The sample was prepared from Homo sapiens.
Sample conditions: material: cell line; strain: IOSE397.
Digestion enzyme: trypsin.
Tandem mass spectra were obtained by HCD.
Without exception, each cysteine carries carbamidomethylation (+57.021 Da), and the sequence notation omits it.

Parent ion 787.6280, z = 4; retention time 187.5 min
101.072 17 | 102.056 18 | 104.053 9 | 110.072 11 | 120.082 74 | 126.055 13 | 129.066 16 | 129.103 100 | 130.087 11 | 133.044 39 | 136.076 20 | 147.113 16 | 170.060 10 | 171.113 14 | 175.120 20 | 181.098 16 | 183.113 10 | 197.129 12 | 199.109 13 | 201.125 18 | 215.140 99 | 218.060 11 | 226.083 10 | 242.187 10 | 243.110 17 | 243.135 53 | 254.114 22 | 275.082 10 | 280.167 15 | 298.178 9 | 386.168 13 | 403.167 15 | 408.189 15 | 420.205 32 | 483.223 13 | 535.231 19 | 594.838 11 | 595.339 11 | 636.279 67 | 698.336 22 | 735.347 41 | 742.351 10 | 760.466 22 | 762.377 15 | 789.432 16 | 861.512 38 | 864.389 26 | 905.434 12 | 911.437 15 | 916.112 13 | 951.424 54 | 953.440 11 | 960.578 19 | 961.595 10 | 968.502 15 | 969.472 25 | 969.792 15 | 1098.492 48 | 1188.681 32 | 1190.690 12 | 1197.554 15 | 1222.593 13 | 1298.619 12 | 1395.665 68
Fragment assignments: 175.120 (y1 +R) | 420.205 (y3 +NM) | 535.231 (y4 +D) | 636.279 (y5 +T) | 735.347 (y6 +V) | 864.389 (y7 +E) | 951.424 (y8 +S) | 1098.492 (y9 +F) | 1197.554 (y10 +V) | 1298.619 (y11 +T) | 1395.665 (y12 +P) | 698.336 (y12(2+)) | 762.377 (y13(2+) +K) | 243.135 (b2 +LE) | 403.167 (b3 +C) | 968.502 (y17-18(2+)) | 215.140 (a2) | 171.113 (GL internal) | 181.098 (PT-18 internal) | 183.113 (TV-18 internal) | 199.109 (PT internal) | 201.125 (TV internal) | 218.060 (CG internal) | 242.187 (IK internal) | 275.082 (CGG internal) | 280.167 (PTV-18 internal) | 298.178 (PTV internal) | 102.056 (immonium E) | 104.053 (immonium M) | 120.082 (immonium F) | 133.044 (immonium C(cam))
Peptide: LECGGSAM[+15.9949]EDKGLFIKPTVFSEVTDNMR
Confidence in the match: very high
Formula: C134H215N35O46S3 | Precursor mass error: +3.4 ppm | Explained intensity: 60% | Backbone bonds with an ion: 14 of 27 | Organism: Homo sapiens